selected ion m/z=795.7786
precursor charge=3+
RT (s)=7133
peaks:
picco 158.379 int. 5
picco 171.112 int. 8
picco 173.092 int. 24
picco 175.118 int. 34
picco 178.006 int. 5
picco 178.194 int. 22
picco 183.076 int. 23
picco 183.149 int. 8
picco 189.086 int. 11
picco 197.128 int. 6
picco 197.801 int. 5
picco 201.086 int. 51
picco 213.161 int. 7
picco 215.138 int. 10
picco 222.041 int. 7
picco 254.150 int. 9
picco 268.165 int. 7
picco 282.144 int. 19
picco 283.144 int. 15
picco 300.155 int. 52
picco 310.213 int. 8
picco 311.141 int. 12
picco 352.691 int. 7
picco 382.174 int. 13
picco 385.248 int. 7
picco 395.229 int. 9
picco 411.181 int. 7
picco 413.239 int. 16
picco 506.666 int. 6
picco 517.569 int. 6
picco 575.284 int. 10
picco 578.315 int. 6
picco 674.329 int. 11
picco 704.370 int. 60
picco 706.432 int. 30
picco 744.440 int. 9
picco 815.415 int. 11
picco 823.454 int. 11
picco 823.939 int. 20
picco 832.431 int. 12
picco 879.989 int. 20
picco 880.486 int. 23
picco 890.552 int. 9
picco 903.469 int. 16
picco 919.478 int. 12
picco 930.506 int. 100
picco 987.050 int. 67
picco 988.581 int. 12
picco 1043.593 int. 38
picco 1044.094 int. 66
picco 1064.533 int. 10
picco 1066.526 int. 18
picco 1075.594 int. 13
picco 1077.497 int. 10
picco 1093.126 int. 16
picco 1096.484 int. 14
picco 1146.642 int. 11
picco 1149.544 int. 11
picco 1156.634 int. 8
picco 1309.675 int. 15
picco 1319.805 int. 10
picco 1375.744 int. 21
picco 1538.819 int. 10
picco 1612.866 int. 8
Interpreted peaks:
175.12 y1
704.37 y6
352.69 y6 2+
832.43 y7
903.47 y8
1066.53 y9
1375.74 y12
823.45 y14 2+
879.99 y15 2+
930.51 y16 2+
987.05 y17 2+
1043.59 y18 2+
1093.13 y19 2+
201.09 b2
300.16 b3
413.24 b4
1319.81 b12
815.42 y7-NH3
183.08 b2-H2O
282.14 b3-H2O
395.23 b4-H2O
173.09 a2
171.11 internal AV
197.13 internal PV
213.16 internal VL
215.14 internal IT
268.17 internal PVA
310.21 internal PIV
880.49 y15 2+ isotope
1044.09 y18 2+ isotope
Leading candidate: EAVLITLNRPIVYAQPVAFDR
Match confidence: 0.99
PTMs: none | Elemental formula: C110H177N29O30 | Theoretical neutral mass: 2384.3216 Da | Precursor mass error: -3.2 ppm | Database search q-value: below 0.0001 | Organism: Homo sapiens | Precursor neutral mass: 2384.314 Da | Order not shown by the fragments: E1-A2, N8-R9, P10-V12, P16-D20

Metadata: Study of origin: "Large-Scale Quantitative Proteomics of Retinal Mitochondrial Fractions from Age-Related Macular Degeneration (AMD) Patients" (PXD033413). Organism(s): Homo sapiens. Experimental condition: material: retinal pigment epithelium, organelle-enriched fraction; clinical group: early AMD (Minnesota Grading System stage 2). Protease: trypsin. Recorded on Orbitrap Fusion Lumos.